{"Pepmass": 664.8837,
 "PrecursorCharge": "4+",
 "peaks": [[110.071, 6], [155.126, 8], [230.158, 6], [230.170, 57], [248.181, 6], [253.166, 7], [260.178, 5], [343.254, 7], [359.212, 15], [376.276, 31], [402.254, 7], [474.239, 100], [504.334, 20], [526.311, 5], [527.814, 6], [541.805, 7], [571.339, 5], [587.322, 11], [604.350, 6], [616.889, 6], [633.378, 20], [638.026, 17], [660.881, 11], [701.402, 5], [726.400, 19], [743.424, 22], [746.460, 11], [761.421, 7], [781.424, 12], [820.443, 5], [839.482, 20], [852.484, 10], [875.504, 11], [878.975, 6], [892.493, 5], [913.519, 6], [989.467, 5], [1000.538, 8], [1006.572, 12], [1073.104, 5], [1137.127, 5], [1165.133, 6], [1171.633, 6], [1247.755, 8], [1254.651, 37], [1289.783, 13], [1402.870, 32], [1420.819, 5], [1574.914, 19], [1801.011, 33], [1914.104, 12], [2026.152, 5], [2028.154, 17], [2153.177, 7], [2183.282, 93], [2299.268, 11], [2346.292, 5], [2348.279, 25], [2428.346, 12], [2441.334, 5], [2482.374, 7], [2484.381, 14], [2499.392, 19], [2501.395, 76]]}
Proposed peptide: (tmt)-EDLRLPEGDLGK(tmt)EIEQK(tmt), 0.99
Mods: a TMT 6/10/11-plex tag on the N-terminus, a TMT 6/10/11-plex tag on K12 and a TMT 6/10/11-plex tag on K17; Elemental formula: C108[13C]12H201N26[15N]3O37; Bonds covered: 15 of 16; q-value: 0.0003; From protein: Eukaryotic translation initiation factor 5A (EIF5A, A0A8C0NA08); Measured neutral mass: 2655.506 Da; Residues the ladder does not order: G8-D9
Fragment annotation:
230.17 intact tag
359.21 b1
376.28 y1
474.24 b2
504.33 y2
541.81 b7²⁺
587.32 b3
616.89 y6²⁺
633.38 y3
726.40 b4-NH3
743.42 b4
746.46 y4
839.48 b5-NH3
852.48 y11²⁺
875.50 y5
892.49 y12-NH3²⁺
1254.65 b9
1289.78 y7
1402.87 y8
1574.91 y10
1801.01 y12
1914.10 y13
2153.18 b15
2183.28 y15

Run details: The sample was obtained from Canis lupus familiaris. Time-resolved APEX2 proximity proteomics of ZO-1 in MDCK-II cells after a calcium switch, to follow how tight junction composition changes during belt assembly. Samples are compared with the calcium-depleted state (time zero) using TMT10plex labelling. Experimental condition: strain: MDCK-II. Proteins were digested with trypsin. Spectra were acquired on Orbitrap Fusion Lumos.